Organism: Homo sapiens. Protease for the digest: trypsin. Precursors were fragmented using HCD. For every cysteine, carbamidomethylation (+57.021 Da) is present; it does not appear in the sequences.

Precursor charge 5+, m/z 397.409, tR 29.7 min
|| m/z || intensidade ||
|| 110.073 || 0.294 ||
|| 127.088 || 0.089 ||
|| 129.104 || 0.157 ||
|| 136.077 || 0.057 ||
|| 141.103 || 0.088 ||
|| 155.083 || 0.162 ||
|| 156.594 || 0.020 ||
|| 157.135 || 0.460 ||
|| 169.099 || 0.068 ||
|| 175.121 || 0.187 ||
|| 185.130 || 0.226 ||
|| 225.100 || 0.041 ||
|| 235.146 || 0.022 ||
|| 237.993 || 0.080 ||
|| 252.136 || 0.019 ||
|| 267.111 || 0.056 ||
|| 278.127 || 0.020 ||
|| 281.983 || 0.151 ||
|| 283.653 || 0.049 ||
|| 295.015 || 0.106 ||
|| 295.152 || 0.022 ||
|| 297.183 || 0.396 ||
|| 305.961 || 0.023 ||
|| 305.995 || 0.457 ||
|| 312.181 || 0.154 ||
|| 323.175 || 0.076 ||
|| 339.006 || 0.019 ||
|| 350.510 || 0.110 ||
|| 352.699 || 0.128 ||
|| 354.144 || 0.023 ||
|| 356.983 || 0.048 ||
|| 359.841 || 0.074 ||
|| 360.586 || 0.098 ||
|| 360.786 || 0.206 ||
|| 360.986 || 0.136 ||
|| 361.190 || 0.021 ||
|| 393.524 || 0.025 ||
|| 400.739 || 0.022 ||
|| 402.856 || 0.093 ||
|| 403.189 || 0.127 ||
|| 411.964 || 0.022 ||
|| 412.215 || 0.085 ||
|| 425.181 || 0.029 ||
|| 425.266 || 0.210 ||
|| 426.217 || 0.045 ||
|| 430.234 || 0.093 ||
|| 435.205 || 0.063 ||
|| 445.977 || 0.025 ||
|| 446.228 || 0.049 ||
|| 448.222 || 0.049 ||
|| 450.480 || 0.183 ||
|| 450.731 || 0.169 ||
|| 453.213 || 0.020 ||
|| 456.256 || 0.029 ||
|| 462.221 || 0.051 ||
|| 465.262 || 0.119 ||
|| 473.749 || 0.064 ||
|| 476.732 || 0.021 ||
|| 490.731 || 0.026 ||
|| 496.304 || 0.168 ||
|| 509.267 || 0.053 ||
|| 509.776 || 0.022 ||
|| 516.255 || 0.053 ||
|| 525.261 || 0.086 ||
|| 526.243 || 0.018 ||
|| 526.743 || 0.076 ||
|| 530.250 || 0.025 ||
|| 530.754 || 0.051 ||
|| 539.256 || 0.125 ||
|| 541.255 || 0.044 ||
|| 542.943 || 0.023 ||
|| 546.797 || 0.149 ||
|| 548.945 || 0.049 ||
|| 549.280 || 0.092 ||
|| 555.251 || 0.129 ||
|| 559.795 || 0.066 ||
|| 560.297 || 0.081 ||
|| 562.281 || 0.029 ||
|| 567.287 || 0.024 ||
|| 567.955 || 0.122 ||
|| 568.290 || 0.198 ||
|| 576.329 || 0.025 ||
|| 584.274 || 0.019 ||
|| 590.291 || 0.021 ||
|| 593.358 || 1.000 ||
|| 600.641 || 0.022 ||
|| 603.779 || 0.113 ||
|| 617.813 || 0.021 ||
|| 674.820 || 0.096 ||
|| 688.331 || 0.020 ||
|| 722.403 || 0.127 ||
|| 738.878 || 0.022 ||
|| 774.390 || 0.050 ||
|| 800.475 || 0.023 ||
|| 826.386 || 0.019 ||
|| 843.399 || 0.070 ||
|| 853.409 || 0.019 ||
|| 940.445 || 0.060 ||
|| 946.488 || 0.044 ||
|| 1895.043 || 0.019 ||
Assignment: LAPGPAKDDTASHEPALHR
Assignment confidence: 99%
Modified residues: none | Bond coverage: 16 of 18 | Source protein: Autoimmune regulator (AIRE, O43918) | Residues: 495-513 | Organism: Homo sapiens
Ion assignments: {"y(1) +R": 175.12, "y(2) +H": 312.18, "y(2)++": 156.59, "y(3) +L": 425.27, "y(4) +A": 496.30, "y(5) +P": 593.36, "y(5)++": 297.18, "y(6) +E": 722.40, "y(7)++ +H": 430.23, "y(8) +S": 946.49, "y(8)++": 473.75, "y(9)++ +A": 509.27, "y(10)++ +T": 559.80, "y(12)++ +DD": 674.82, "y(13)++ +K": 738.88, "y(14)++ +A": 774.39, "y(15)+++ +P": 548.95, "y(16)+++ +G": 567.96, "y(17)^5 +P": 360.59, "b(2) +LA": 185.13, "y(2)-NH3": 295.15, "y(5)-NH3": 576.33, "y(6)-H2O++": 352.70, "a(2)": 157.14, "int PG-CO": 127.09, "int AP-CO": 141.10, "int PG": 155.08, "int AP": 169.10, "int SH": 225.10, "int PGP": 252.14, "int HE": 267.11, "int APGP": 323.18, "int SHE": 354.14, "int ASHE": 425.18, "int HEPA": 435.21, "imm. H": 110.07, "y(17)^5 isotope": 360.79, "y(17)^5 2nd isotope": 360.99, "y(17)^5 3rd isotope": 361.19, "y(15)+++ isotope": 549.28, "y(10)++ isotope": 560.30, "y(16)+++ isotope": 568.29}